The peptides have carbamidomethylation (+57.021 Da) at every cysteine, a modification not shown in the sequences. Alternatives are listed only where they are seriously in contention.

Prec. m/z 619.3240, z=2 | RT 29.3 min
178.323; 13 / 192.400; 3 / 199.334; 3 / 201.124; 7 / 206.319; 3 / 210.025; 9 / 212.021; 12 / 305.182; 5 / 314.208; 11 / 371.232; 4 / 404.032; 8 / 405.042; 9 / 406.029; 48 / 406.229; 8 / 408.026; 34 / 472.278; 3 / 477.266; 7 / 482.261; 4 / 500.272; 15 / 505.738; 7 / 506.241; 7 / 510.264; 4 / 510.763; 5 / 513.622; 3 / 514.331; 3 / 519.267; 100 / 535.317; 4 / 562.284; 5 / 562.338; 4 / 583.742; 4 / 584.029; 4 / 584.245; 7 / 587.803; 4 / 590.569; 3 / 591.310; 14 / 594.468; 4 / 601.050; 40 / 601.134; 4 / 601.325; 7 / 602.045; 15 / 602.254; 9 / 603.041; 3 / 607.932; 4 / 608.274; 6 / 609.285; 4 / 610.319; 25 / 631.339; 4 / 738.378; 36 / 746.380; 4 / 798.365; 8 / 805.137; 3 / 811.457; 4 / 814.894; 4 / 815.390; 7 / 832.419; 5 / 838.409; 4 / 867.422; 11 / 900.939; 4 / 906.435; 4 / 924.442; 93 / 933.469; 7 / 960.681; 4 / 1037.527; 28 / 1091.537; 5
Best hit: SLIGEFNATGTK, 99%
Modified residues: none
Formula: C54H88N14O19
Matched intensity: 55%
Bonds covered: 9 of 11
Peaks accounted for:
201.124,b2
305.182,y3
314.208,b3
371.232,b4
406.229,y4
472.278,a5
477.266,y5
482.261,b5-H2O
500.272,b5
510.264,y10-H2O 2+
519.267,y10 2+
591.310,y6
610.319,p-H2O 2+
738.378,y7
815.390,b8-NH3
832.419,b8
867.422,y8
906.435,y9-H2O
924.442,y9
933.469,b9
1037.527,y10
1091.537,b11

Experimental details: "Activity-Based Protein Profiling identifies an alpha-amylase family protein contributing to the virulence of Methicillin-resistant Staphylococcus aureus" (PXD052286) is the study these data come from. Sample origin: Staphylococcus aureus. Sample conditions: strain: USA300 JE2; material: cells; medium: tryptic soy agar with 100 mM MgCl2; time: 24 h growth; extract: streptavidin enrichment of probe-labelled proteins. Protease: trypsin. Acquisition: CID on LTQ Orbitrap.